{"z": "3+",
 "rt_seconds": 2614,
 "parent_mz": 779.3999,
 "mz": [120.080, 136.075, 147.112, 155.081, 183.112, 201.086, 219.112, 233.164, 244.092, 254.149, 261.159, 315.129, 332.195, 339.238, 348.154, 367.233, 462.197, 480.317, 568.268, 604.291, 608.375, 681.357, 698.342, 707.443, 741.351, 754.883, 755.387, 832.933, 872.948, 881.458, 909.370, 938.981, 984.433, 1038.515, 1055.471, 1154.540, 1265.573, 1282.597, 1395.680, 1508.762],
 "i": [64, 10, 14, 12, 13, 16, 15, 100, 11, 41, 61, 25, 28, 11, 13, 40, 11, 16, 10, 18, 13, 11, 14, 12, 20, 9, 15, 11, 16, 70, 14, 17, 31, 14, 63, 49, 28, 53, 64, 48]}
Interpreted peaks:
147.112: y1
604.291: y5
741.351: y6
984.433: y8
1055.471: y9
1154.540: y10
1282.597: y11
1395.680: y12
698.342: y12^2
1508.762: y13
754.883: y13^2
832.933: y15^2
881.458: y16^2
1038.515: y19^2
261.159: b2
332.195: b3
1265.573: y11-NH3
872.948: y16-NH3^2
233.164: a2
155.081: internal PG
201.086: internal AE
219.112: internal FA
244.092: internal EN
254.149: internal PGV
315.129: internal AEN
348.154: internal FAE
367.233: internal PGVI
462.197: internal FAEN
480.317: internal PGVII
608.375: internal PGVIIQ
120.080: imm. F
755.387: y13^2+i
Sequences that fit:
1) LFAENPGVIIQVANEHNDEVK	high, 99%
Mods: none; Elemental formula: C103H162N28O34; Explained intensity: 91%; Cleavages seen: 13 of 20; Taxon: Prevotella intermedia; Order taken from the database: L1-F2, E4-N5, G7-V8, N14-E15, N17-V20

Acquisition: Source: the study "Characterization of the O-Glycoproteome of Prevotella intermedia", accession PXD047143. The sample was obtained from Prevotella intermedia ATCC 25611 = DSM 20706. Sample details: strain: ATCC 25611. The enzyme used for digestion was trypsin. Instrument | Orbitrap Fusion Lumos.